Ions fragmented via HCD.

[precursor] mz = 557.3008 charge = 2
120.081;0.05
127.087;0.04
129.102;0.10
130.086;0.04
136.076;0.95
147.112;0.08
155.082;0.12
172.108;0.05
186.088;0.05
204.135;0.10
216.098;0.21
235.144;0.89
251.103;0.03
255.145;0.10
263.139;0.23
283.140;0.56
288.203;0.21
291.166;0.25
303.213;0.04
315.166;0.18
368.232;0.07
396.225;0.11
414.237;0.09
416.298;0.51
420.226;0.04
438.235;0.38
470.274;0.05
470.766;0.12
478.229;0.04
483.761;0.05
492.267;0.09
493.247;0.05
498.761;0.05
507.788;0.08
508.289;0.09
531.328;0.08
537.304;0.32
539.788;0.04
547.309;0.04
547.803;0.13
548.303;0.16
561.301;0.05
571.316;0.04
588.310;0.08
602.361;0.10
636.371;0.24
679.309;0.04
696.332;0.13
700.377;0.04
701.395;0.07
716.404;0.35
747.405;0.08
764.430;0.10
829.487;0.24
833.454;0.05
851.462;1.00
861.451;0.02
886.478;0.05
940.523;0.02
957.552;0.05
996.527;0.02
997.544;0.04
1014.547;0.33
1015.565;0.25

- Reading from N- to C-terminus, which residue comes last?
  K = lysine.

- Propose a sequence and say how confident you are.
  VYSQVVFSGK (99%)

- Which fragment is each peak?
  [(120.081, "immonium F"), (129.102, "y1-H2O"), (130.086, "y1-NH3"), (136.076, "immonium Y"), (147.112, "y1"), (204.135, "y2"), (216.098, "internal SQ"), (235.144, "a2"), (251.103, "internal YS"), (263.139, "b2"), (291.166, "y3"), (315.166, "internal SQV"), (414.237, "internal SQVV"), (420.226, "y4-H2O"), (438.235, "y4"), (478.229, "b4"), (498.761, "y9-H2O++"), (537.304, "y5"), (636.371, "y6"), (747.405, "y7-NH3"), (764.430, "y7"), (833.454, "y8-H2O"), (851.462, "y8")]

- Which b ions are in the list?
  b2 and b4.

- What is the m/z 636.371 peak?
  The peak at m/z 636.371 is y6: the last 6 residues (VVFSGK), charge 1+.

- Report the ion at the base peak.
  The ion at m/z 851.462 is y8, corresponding to the last 8 residues (SQVVFSGK), charge 1+.

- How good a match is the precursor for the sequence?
  Since the calculated m/z is 557.3006, the error works out to +0.4 ppm.